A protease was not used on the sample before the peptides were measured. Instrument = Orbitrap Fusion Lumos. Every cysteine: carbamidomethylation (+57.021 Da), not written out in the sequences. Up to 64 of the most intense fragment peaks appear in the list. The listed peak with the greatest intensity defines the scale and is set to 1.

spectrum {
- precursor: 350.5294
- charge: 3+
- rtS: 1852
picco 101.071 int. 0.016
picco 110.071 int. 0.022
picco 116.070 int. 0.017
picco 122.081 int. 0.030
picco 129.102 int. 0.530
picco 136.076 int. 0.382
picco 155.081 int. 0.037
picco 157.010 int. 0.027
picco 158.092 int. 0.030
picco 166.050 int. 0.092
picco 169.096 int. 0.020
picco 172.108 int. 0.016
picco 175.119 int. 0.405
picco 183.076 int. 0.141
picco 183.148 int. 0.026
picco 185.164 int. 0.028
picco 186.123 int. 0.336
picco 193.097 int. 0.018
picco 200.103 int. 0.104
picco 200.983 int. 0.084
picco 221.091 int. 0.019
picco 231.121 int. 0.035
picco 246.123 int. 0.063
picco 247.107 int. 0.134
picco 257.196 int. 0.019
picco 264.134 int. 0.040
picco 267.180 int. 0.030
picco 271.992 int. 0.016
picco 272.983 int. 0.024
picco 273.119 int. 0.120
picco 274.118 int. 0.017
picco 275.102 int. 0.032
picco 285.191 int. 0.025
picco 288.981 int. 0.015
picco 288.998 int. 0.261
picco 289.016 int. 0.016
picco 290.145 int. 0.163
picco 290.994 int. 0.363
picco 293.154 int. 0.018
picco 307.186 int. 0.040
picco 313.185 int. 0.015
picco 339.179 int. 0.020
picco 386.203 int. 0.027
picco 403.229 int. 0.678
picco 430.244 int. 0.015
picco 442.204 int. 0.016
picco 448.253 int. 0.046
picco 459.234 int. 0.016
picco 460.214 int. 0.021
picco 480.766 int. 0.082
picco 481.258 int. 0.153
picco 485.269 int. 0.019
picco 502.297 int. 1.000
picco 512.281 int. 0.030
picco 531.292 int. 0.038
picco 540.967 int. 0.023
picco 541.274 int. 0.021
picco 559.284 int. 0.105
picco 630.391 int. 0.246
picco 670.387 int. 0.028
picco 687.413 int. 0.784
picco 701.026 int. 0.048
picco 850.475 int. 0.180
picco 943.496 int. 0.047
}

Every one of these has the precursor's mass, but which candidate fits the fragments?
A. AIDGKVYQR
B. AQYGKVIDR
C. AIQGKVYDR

Choose B, AQYGKVIDR. Matched b and y ions per candidate: 2 for A, 8 for B and 3 for C.

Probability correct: 99%
Interpreted peaks: 101.071 imm(Q), 136.076 imm(Y), 158.092 y1-NH3, 172.108 a2, 175.119 y1, 183.076 b2-NH3, 186.123 internal GK, 193.097 internal YG-CO, 200.103 b2, 221.091 internal YG, 273.119 y2-NH3, 285.191 internal GKV, 290.145 y2, 307.186 y5-NH3++, 386.203 y3-NH3, 403.229 y3, 448.253 internal YGKV, 480.766 y8-H2O++, 481.258 y8-NH3++, 485.269 y4-NH3, 502.297 y4, 630.391 y5, 670.387 y6-NH3, 687.413 y6, 850.475 y7